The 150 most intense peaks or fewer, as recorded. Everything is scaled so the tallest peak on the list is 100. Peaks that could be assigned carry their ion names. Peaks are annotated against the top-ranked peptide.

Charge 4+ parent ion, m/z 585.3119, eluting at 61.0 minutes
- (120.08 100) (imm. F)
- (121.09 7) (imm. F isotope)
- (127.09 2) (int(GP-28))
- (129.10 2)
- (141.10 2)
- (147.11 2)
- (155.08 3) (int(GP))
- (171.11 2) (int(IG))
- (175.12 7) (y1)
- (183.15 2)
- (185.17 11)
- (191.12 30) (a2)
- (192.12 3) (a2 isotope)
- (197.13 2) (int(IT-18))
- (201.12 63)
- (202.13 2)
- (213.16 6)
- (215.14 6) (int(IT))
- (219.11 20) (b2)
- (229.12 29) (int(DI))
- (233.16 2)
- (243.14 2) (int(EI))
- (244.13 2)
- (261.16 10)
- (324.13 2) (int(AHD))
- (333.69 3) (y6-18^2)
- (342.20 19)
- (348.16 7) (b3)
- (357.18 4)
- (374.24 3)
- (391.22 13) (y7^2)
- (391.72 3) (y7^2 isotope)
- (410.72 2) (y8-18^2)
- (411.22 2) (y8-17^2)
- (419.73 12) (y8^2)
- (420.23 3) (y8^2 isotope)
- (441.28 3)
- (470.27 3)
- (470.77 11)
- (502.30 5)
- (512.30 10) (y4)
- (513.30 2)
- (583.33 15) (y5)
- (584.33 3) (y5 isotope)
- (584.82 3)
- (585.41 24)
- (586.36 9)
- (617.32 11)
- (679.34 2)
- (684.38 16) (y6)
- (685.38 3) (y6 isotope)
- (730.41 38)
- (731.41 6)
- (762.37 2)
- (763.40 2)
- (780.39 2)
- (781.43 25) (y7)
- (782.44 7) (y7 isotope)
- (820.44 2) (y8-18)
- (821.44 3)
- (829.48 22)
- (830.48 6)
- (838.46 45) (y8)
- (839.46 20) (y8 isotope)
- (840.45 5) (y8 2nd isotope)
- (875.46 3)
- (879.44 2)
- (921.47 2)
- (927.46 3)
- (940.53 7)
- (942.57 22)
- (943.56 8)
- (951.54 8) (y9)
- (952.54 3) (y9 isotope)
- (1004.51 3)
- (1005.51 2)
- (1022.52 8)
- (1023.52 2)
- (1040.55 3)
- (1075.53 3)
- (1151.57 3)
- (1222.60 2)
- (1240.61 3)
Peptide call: FAEILEAHDITFIGPTASHIR
Estimated probability: 0.99
Modified residues: none; Elemental formula: C107H164N28O31; Precursor error: +2.9 ppm; Share of listed intensity explained: 54%; Protein: Biotin carboxylase (accC, Q57DK3); Measured neutral mass: 2337.218 Da; Residues the ladder does not order: F1-A2, I4-F12, S18-I20

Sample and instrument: The biological material was derived from Brucella abortus. Recorded for this sample: strain: 104-M; material: cells. Digestion was done with trypsin. MS instrument: Q Exactive.